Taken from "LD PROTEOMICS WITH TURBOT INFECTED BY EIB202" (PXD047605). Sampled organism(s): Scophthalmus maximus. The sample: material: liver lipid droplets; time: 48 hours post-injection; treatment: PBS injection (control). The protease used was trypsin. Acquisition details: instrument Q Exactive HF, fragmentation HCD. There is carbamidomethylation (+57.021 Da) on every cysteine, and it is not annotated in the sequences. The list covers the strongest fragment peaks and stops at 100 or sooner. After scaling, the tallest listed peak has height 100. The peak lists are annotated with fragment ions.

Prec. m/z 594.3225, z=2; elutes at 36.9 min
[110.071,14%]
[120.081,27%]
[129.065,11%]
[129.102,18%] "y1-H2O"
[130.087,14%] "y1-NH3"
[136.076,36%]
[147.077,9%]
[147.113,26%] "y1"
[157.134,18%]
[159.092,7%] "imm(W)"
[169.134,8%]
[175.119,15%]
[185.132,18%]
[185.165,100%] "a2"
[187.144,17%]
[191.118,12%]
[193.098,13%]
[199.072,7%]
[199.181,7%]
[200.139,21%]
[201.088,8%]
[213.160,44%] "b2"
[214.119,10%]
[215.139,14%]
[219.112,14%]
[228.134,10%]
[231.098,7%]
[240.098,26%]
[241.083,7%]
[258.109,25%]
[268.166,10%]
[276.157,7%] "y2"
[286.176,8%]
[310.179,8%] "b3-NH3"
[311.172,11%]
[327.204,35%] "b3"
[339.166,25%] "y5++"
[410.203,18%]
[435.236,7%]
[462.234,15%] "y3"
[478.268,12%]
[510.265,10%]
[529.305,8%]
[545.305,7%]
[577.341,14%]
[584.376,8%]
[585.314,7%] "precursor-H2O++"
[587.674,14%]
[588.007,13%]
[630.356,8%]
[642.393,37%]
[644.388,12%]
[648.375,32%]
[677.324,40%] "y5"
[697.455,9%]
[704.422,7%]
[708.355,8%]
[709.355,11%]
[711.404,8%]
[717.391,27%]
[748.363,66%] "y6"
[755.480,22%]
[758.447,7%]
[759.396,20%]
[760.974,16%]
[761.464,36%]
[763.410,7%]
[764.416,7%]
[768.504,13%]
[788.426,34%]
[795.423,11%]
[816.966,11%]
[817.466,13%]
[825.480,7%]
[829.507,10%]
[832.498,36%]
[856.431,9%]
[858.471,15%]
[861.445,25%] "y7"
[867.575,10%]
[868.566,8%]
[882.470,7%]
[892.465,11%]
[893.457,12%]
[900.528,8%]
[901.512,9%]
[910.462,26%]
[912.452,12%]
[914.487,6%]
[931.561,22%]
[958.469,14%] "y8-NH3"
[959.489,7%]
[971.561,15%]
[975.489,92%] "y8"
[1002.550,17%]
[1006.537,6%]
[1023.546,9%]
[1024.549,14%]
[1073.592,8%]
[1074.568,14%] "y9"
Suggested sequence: LVNLASQWEK (prob. 0.99)
Formula: C54H86N14O16
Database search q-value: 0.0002
Order taken from the database: S6-Q7
Likely interfering peptide: EQVALAVAM(+15.99)IK (2+, m/z 594.84): b2 258.109, y4 478.268, y5 577.341, y6 648.375, b7 711.404, y7 761.464, y8 832.498, y9 931.561